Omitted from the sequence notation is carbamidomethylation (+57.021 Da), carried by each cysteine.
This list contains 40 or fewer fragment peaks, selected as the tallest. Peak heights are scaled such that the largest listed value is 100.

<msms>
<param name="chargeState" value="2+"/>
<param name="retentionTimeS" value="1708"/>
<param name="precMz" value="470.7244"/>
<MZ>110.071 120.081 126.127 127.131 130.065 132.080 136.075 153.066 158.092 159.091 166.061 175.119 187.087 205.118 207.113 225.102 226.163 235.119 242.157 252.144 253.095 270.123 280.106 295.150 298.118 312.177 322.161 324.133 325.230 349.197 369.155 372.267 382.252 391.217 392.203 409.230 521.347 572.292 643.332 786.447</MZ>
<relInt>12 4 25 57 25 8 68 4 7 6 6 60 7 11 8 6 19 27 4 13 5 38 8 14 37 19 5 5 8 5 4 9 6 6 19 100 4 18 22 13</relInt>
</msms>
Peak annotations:
Imm-H	110.071
Imm-Y	136.075
y1-NH3	158.092
Imm-W	159.091
y1	175.119
internal PH	235.119
a2	270.123
b2-H2O	280.106
y2-NH3	295.150
b2	298.118
y2	312.177
b3	369.155
y3-H2O	391.217
y3-NH3	392.203
y3	409.230
y4	572.292
y5	643.332
First choice: [Gln->pyro-Glu]-QWAYPHR [99%]
Chemical formula: C45H57N13O10 | Intensity explained: 64% | Cleavages seen: 5 of 6 | Protein match: NUDIX hydrolase (KCV87_11880, A0AA45LB07) | Protein positions: 71-77 | Taxon: Actinosynnema pretiosum | Neutral mass: 939.434 Da

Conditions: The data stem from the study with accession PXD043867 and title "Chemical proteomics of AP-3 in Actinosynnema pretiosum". The biological material was derived from Actinosynnema pretiosum. The study asks which proteins of the ansamitocin P-3 (AP-3) producer Actinosynnema pretiosum bind its own product. Cell lysates were photo-crosslinked with an AP-3-derived diazirine-alkyne probe (QG-YNE) or a control probe lacking AP-3 (dead-YNE), enriched on streptavidin, and compared by TMT 2-plex in three assays with different UV exposure times. The proteins were cleaved with trypsin. Tandem mass spectra were obtained on Orbitrap Fusion Lumos by means of HCD fragmentation.